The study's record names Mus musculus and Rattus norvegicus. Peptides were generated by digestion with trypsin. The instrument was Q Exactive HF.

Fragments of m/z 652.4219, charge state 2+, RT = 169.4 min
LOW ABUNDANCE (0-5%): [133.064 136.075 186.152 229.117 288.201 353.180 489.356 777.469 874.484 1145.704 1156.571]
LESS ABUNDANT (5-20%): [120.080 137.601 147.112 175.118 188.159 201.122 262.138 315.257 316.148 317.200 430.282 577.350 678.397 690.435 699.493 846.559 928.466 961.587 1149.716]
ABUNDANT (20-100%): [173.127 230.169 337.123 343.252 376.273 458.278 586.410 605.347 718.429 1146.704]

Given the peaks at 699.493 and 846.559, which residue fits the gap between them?
Gap 147.066: phenylalanine (F), residue mass 147.068.

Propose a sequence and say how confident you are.
[+229.1629]-LDFLPLK[+229.1629]
Match probability: 99%

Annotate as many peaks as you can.
376.273	y1
489.356	y2
586.410	y3
699.493	y4
846.559	y5
961.587	y6
343.252	b1
458.278	b2
605.347	b3
718.429	b4
315.257	a1
430.282	a2
577.350	a3
690.435	a4
120.080	imm F
230.169	whole tag

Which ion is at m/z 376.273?
The signal at m/z 376.273 is annotated y1: the last residue (K), charge 1+.

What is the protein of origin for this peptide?
AN1-type zinc finger protein 2B (Zfand2b, Q91X58, Mus musculus), residues 18 to 24 (shared; other genes: 1).

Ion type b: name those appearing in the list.
b1, b2, b3 and b4.